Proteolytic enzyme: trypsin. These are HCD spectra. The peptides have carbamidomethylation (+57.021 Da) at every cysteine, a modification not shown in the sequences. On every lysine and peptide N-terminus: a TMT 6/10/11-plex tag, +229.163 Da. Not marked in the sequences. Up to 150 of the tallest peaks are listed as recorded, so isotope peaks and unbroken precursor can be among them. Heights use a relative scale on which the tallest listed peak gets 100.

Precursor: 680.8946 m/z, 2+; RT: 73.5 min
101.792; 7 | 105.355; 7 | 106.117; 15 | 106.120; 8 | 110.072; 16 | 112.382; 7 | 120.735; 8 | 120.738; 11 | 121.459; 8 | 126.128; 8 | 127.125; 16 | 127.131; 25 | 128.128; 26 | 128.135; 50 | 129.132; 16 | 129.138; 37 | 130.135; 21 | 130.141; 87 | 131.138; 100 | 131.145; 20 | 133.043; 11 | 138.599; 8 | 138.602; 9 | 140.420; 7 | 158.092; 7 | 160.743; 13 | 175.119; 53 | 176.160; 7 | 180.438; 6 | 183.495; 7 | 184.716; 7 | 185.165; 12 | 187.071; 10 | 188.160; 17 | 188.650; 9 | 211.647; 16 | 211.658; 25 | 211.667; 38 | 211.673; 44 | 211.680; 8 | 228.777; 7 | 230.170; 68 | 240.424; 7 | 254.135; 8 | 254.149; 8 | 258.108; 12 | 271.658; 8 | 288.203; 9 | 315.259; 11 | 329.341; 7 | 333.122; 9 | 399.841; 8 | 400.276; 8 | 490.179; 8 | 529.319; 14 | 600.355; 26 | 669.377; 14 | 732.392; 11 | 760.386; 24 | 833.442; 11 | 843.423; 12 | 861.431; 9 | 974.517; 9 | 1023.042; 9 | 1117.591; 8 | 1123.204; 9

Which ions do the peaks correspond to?
175.119 y1+
288.203 y2+
400.276 b2+
529.319 b3+
600.355 b4+
760.386 b5+
861.431 b6+
974.517 b7+
158.092 y1-NH3+
843.423 b6-H2O+
315.259 a1+
732.392 a5+
833.442 a6+
258.108 internal GEA
333.122 internal ACT
133.043 imm C(cam)
230.170 whole tag
126.128 tag reporter
127.125 tag reporter
127.131 tag reporter
128.128 tag reporter
128.135 tag reporter
129.132 tag reporter
129.138 tag reporter
130.135 tag reporter
130.141 tag reporter
131.138 tag reporter
131.145 tag reporter

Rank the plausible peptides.
LGEACTIVIR (confidence 99%)